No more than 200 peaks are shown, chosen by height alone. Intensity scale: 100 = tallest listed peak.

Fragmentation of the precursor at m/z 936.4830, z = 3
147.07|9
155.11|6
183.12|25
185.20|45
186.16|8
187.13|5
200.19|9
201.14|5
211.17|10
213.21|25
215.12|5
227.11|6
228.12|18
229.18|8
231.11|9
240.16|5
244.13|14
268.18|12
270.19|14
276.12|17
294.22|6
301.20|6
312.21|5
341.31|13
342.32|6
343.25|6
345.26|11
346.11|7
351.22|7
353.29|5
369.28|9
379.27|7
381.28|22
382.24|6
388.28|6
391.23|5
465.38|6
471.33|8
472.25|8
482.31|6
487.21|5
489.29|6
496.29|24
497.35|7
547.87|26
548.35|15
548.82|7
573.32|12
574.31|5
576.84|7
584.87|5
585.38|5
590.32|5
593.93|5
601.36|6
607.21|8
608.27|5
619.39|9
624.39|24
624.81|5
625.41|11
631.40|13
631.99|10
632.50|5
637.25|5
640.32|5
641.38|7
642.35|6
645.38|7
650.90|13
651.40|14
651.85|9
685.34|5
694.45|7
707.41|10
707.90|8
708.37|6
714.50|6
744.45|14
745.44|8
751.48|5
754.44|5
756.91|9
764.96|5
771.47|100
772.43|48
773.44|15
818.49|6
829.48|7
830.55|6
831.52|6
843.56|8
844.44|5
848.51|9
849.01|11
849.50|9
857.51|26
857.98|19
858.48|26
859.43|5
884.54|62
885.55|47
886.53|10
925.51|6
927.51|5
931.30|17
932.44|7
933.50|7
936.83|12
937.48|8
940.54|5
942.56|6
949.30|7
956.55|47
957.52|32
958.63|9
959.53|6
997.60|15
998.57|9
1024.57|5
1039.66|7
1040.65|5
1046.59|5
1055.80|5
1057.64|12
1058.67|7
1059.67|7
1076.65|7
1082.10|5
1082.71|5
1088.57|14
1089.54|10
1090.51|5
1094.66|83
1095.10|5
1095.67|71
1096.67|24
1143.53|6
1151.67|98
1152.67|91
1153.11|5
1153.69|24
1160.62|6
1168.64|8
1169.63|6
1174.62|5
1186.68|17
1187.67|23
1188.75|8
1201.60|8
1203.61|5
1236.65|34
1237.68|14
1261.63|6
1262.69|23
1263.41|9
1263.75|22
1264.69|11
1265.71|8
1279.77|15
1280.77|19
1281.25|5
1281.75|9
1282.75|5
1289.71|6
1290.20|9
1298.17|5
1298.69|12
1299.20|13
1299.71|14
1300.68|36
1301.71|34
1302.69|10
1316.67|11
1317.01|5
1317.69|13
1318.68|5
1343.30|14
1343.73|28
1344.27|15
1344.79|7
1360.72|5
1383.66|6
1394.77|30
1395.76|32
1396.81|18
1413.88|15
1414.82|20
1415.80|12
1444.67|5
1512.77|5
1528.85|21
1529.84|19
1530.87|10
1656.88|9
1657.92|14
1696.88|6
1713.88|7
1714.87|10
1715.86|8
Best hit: IVGVTSHYVTENLDQGPIIFQDSFK 99%
Mods: none
Chemical formula: C128H195N31O40
Calculated monoisotopic mass: 2806.4178 Da
Explained intensity: 42%
Bonds covered: 19 of 24
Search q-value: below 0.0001
Source protein: Formyl transferase domain protein (Nmar_0223, A9A2Z1)
Protein positions: 219-243
Precursor neutral mass: 2806.427 Da
Labelled peaks: 147.07 -> y1, 185.20 -> a2, 213.21 -> b2, 270.19 -> b3, 294.22 -> y2, 341.31 -> a4, 369.28 -> b4, 381.28 -> y3, 382.24 -> y3 isotope, 496.29 -> y4, 497.35 -> y4 isotope, 547.87 -> y9^2, 624.39 -> y5, 650.90 -> b12^2, 694.45 -> b7, 707.41 -> b13^2, 764.96 -> b14^2, 771.47 -> y6, 772.43 -> y6 isotope, 848.51 -> b16-H2O^2, 857.51 -> b8 or b16^2, 884.54 -> y7, 956.55 -> b9, 957.52 -> b9 isotope, 997.60 -> y8, 998.57 -> y8 isotope, 1039.66 -> b10-H2O, 1040.65 -> b10-H2O isotope, 1057.64 -> b10 or y18^2, 1076.65 -> y9-H2O, 1094.66 -> y9, 1151.67 -> y10, 1168.64 -> b11-H2O, 1186.68 -> b11, 1262.69 -> y11-NH3, 1279.77 -> y11, 1298.17 -> y23^2, 1300.68 -> b12, 1301.71 -> b12 isotope, 1394.77 -> y12, 1395.76 -> b13-H2O, 1396.81 -> b13-H2O isotope, 1413.88 -> b13, 1528.85 -> b14, 1529.84 -> b14 isotope, 1656.88 -> b15, 1713.88 -> b16

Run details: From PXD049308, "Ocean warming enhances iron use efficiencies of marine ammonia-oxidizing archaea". The sample analysed here came from Nitrosopumilus maritimus SCM1. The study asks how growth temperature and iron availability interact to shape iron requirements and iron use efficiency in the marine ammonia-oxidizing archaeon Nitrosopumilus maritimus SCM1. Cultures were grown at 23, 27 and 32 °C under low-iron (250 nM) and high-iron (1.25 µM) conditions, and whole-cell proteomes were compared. Proteolysis was carried out with trypsin. Instrument used: Orbitrap Fusion. Low-resolution MS/MS; allow 0.5 m/z on fragment masses.